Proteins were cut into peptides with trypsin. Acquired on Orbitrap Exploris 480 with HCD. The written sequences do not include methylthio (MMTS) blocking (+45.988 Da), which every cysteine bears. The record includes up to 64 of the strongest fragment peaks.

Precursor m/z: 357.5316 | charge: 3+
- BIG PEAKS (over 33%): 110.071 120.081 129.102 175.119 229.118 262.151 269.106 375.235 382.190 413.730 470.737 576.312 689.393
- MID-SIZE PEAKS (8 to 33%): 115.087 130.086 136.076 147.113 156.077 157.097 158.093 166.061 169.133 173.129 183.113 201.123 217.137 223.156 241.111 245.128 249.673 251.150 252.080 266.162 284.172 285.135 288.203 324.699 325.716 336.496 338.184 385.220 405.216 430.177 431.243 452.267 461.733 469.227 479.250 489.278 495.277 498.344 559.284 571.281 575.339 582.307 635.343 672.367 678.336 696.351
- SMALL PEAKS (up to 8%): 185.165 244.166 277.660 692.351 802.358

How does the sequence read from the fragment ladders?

Converting the precursor at m/z 357.5316 (3+) to neutral mass gives 1069.573 Da.

For the y series, read from the C-terminus and start from water plus a proton (19.018):
y1 175.119: +156.101 = R
y2 262.151: +87.032 = S
y3 375.235: +113.084 = L/I
y4 489.278: +114.043 = N
y5 576.312: +87.034 = S
y6 689.393: +113.081 = L/I
From the last y ion up to MH+: 381.19 = an open gap

b ions: N-terminus first, starting mass one proton (1.007):
b? 382.190: +381.183 = an open gap
b? 495.277: +113.087 = L/I
b? 582.307: +87.030 = S
b? 696.351: +114.044 = N
Going from the last b ion to the whole peptide (MH+ minus water): 356.22 = an open gap

Reading, N- to C-terminus: [381.183 Da]LSNLSR (unresolved stretches are given as masses). L = Leu or Ile.

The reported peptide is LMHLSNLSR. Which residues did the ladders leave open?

Gap 381.183 -> LMH (381.183)
Whole peptide: calculated 1069.570 Da, measured 1069.573.

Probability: 0.99
Peak assignments: y1+ +R (175.119) | y2+ +S (262.151) | y3+ +L (375.235) | y4+ +N (489.278) | y5+ +S (576.312) | y6+ +L (689.393) | y7++ +H (413.730) | y8++ +M (479.250) | b3+ +LMH (382.190) | b4+ +L (495.277) | b5+ +S (582.307) | b6+ +N (696.351) | b7++ +L (405.216) | y1-NH3+ (158.093) | y5-NH3+ (559.284) | y6-NH3+ (672.367) | y8-NH3++ (470.737) | b6-H2O+ (678.336) | a2+ (217.137) | internal-LS-CO (173.129) | internal-LS-H2O (183.113) | internal-LS (201.123) | internal-HL-CO (223.156) | internal-MH-CO (241.111) | internal-HL (251.150) | internal-MH (269.106) | internal-HLS (338.184) | imm(H) (110.071)